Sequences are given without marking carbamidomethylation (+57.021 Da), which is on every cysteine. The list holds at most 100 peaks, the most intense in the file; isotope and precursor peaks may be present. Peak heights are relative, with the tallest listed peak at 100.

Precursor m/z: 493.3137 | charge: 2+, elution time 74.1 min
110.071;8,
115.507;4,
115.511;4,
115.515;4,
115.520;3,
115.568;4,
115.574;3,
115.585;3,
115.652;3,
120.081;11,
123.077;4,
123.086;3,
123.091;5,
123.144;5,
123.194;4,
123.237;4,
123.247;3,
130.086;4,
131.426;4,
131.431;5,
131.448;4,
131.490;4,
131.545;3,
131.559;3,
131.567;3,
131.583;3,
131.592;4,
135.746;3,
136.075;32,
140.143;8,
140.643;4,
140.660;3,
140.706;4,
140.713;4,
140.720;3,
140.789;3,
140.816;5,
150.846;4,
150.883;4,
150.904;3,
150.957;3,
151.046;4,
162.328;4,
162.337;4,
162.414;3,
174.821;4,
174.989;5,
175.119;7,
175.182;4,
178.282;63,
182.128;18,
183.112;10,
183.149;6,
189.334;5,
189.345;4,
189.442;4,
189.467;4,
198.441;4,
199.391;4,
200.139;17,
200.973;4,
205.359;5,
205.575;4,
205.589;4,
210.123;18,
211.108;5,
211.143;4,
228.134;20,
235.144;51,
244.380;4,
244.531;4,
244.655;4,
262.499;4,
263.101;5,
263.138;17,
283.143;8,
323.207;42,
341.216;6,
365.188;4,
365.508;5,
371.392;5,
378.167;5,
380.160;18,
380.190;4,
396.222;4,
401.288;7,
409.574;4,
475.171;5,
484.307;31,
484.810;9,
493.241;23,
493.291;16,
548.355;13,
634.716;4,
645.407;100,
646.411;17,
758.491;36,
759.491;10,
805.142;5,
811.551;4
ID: QVLPFLLR
Confidence: highly likely
Chemical formula: C48H80N12O10
Precursor mass error: +0.8 ppm
Share of listed intensity explained: 39%
Bonds covered: 5 of 7
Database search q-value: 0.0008
Taxon: Homo sapiens
Precursor neutral mass: 984.613 Da
Order not shown by the fragments: Q1-V2
Ions assigned: 175.119 y1, 401.288 y3, 548.355 y4, 645.407 y5, 323.207 y5++, 758.491 y6, 228.134 b2, 341.216 b3, 210.123 b2-H2O, 211.108 b2-NH3, 200.139 a2, 484.307 parent-H2O++, 120.081 imm. F, 484.810 parent-H2O++ isotope, 646.411 y5 isotope, 759.491 y6 isotope

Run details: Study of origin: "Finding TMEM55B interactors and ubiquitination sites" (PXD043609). This sample is of Homo sapiens origin. The sample was digested using trypsin. How were the spectra acquired? On Orbitrap Fusion Lumos, using HCD.